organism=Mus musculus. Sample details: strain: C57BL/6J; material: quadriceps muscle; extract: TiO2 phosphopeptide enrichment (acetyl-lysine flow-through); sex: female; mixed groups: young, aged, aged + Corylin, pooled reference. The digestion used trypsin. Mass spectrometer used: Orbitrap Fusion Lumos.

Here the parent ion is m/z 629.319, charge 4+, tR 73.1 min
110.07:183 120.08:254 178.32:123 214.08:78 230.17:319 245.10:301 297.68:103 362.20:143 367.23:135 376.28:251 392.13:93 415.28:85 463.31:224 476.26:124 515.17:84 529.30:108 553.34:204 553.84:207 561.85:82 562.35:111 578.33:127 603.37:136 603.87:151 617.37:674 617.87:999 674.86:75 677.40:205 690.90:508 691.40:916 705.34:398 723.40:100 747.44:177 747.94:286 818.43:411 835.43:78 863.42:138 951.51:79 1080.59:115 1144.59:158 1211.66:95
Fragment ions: 376.28 -> y1, 463.31 -> y2, 578.33 -> y3, 367.23 -> b1, 297.68 -> b3²⁺, 723.40 -> b4, 362.20 -> b4²⁺, 951.51 -> b6, 476.26 -> b6²⁺, 1211.66 -> b8, 674.86 -> b9²⁺, 863.42 -> b12²⁺, 515.17 -> internal-HC[Methylthio]ID, 110.07 -> immonium H, 120.08 -> immonium F, 230.17 -> cleaved tag
Rank 1: [TMT6plex]-HLNEIDLFHC[Methylthio]IDPNDSK[TMT6plex]
How sure: very strong, 99%
Modifications: a TMT 6/10/11-plex tag on the N-terminus, methylthio (MMTS) blocking on C10 and a TMT 6/10/11-plex tag on K17 | Elemental formula: C104[13C]8H174N26[15N]2O33S2 | Backbone bonds with an ion: 10 of 16 | Source protein: Prostaglandin E synthase 3 (Ptges3, Q9R0Q7) | Location: 49-65 | Organism: Mus musculus | Order not fixed by the main ion series: L2-N3, I5-D6, L7-F8, C10-D12, P13-N14